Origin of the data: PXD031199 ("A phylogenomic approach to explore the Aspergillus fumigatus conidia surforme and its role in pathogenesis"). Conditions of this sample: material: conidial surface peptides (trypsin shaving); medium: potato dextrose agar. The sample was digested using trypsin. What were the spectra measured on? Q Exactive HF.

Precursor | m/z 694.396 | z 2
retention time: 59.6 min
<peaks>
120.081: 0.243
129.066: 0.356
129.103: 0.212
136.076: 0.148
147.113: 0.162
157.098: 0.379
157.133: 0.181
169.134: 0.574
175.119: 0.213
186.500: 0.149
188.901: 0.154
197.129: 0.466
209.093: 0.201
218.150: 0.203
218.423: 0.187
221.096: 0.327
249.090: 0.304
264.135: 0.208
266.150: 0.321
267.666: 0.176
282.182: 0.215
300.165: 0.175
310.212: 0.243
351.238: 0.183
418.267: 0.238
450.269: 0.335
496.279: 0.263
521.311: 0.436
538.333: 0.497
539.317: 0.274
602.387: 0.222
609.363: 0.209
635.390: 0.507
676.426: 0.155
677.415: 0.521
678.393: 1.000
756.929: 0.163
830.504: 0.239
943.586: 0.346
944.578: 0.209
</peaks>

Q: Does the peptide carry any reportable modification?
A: Yes. The peptide carries the following: oxidation on M1.

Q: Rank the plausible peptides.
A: M[Oxidation]TPVLLDALTVAK
Assignment confidence: firm

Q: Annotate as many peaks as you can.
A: y9 (943.586) | a2 (221.096) | b2 (249.090) | y8 (830.504) | y4 (418.267) | y6 (602.387) | y1-H2O (129.103) | y2 (218.150) | y1 (147.113)